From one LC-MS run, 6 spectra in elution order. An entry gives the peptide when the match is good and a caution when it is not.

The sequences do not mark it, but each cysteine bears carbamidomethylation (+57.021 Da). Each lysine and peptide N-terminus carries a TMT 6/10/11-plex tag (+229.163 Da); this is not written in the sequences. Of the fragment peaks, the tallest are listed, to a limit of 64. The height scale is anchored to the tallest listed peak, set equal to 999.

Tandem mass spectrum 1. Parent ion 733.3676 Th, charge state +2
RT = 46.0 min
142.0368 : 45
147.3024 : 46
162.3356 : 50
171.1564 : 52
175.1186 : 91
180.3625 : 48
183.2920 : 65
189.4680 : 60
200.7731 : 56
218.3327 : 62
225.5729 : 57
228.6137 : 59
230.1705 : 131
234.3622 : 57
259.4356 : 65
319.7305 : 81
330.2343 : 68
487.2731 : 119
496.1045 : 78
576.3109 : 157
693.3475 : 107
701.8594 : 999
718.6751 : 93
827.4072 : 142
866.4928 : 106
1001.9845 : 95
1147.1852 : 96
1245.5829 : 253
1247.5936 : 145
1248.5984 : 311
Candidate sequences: not identified

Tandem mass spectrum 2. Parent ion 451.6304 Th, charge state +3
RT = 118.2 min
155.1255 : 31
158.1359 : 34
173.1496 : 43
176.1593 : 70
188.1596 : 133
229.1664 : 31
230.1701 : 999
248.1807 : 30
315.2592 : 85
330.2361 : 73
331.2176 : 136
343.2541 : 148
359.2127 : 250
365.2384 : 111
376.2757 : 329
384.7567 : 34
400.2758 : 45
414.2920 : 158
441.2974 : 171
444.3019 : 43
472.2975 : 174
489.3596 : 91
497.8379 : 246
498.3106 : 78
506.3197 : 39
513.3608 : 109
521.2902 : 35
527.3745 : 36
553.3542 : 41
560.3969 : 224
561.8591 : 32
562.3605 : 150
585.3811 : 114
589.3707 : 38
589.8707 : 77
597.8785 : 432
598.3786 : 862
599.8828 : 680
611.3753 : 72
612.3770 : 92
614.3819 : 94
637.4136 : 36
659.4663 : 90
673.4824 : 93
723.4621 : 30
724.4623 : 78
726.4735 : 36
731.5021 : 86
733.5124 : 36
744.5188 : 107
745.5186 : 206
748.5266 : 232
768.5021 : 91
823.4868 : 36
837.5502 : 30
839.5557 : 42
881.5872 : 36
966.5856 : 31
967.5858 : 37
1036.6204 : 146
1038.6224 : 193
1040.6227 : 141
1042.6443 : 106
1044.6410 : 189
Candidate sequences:
- LELVRHK: 35%
Labelled peaks: {"230.1701": "whole tag", "315.2592": "a1", "343.2541": "b1", "376.2757": "y1", "384.7567": "y4(2+)", "441.2974": "y5(2+)", "444.3019": "a2", "472.2975": "b2", "585.3811": "b3", "768.5021": "y4", "881.5872": "y5"}

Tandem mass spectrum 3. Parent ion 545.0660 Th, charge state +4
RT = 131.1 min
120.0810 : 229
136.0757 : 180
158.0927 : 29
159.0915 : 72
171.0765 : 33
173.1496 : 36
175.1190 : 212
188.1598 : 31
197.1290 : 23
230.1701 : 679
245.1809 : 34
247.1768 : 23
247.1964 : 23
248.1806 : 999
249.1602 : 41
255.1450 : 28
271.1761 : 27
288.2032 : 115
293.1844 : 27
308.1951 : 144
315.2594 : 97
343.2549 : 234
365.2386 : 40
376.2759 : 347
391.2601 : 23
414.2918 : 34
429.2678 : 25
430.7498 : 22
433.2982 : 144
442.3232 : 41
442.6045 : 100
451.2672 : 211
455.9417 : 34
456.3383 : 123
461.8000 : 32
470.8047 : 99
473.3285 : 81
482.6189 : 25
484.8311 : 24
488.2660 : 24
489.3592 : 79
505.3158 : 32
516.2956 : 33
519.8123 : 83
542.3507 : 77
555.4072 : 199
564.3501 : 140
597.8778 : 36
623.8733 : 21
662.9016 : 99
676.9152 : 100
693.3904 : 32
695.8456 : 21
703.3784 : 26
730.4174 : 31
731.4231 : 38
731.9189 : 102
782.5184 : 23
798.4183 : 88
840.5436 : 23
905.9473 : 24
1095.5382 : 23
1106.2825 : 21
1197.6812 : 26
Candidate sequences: no reliable match

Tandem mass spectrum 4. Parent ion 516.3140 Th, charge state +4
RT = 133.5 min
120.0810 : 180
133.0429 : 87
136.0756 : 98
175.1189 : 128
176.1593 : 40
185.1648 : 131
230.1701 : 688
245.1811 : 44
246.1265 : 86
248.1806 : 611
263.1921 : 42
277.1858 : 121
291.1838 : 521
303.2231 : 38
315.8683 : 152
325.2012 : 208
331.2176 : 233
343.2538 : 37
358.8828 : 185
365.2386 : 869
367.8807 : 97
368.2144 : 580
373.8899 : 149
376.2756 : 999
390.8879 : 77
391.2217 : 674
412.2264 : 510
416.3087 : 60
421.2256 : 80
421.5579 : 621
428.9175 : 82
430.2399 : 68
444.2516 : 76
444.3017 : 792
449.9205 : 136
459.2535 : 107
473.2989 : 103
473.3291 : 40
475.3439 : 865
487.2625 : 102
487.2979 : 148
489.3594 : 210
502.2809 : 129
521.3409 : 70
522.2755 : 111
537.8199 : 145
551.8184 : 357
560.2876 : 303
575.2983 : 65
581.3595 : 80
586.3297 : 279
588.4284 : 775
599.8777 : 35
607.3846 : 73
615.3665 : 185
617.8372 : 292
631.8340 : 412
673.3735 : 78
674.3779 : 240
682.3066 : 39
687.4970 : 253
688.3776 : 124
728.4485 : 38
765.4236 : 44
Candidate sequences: not identified

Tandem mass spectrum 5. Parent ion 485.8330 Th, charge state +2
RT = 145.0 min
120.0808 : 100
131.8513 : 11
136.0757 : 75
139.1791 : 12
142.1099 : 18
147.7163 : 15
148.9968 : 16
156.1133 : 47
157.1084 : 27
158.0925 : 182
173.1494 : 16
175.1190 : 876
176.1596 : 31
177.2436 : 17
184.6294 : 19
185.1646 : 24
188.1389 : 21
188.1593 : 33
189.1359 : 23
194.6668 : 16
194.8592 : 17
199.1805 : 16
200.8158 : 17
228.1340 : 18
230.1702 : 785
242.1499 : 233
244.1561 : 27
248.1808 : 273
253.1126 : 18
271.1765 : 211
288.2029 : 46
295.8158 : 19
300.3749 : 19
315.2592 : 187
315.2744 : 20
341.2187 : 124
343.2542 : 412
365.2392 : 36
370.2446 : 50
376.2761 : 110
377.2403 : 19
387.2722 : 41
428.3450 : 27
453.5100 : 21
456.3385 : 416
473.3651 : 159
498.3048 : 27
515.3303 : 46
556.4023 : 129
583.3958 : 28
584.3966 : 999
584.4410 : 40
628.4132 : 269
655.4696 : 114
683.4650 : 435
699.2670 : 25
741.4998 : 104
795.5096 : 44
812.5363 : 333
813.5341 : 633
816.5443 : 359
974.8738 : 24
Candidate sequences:
- LLAGVLR: 35%
- LIAGVIR: 35%
These differ only by I and L, which have the same mass.
Labelled peaks, taking the likeliest candidate: {"157.1084": "y1-18", "158.0925": "y1-17", "175.1190": "y1", "228.1340": "AGV internal", "230.1702": "whole tag", "242.1499": "LAG internal", "271.1765": "y2-17", "288.2029": "y2", "315.2592": "a1", "341.2187": "LAGV internal", "343.2542": "b1", "370.2446": "y3-17", "387.2722": "y3", "428.3450": "a2", "456.3385": "b2", "498.3048": "y5-17", "515.3303": "y5", "556.4023": "a4", "584.3966": "b4", "628.4132": "y6", "655.4696": "a5", "683.4650": "b5"}

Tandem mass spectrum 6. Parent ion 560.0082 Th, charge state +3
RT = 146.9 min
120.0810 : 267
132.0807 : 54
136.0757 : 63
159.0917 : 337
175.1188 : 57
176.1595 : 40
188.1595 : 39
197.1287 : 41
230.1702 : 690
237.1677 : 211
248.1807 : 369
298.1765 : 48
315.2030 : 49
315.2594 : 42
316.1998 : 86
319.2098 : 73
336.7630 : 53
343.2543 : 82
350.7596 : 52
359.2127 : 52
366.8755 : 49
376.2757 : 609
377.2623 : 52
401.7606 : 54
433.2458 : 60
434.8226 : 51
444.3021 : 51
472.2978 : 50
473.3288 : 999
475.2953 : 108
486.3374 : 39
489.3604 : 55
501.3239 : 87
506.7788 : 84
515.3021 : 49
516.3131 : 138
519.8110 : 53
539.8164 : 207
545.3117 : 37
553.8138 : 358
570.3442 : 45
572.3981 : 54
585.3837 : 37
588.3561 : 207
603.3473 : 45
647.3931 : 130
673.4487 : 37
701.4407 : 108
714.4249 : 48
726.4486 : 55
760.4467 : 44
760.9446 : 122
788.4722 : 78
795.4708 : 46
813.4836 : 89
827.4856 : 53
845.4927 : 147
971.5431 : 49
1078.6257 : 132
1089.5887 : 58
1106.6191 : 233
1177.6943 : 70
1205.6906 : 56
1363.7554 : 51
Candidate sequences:
- FRPLSFEVPK: 35%
- KSPGDYVPK: 5%
Different peptides fit this precursor.
Labelled peaks, taking the likeliest candidate: {"120.0810": "Imm-F", "197.1287": "VP internal", "230.1702": "whole tag", "237.1677": "y2(2+)", "298.1765": "PLS internal", "376.2757": "y1", "473.3288": "y2", "516.3131": "b2-17", "553.8138": "b7(2+)", "572.3981": "y3", "603.3473": "b8(2+)", "701.4407": "y4", "726.4486": "b4-17", "813.4836": "b5-17", "1078.6257": "a7", "1089.5887": "b7-17", "1106.6191": "b7", "1177.6943": "a8", "1205.6906": "b8"}

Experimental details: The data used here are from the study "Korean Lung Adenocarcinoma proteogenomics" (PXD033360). In terms of species, the sample is from Homo sapiens. Sample details: material: lung tissue; clinical group: never-smoker lung adenocarcinoma without EGFR or ALK alteration; extract: tryptic peptides, high-pH reversed-phase fraction, global proteome; fraction: 2. The enzyme used for digestion was trypsin. Note that the data were acquired on Q Exactive with HCD fragmentation.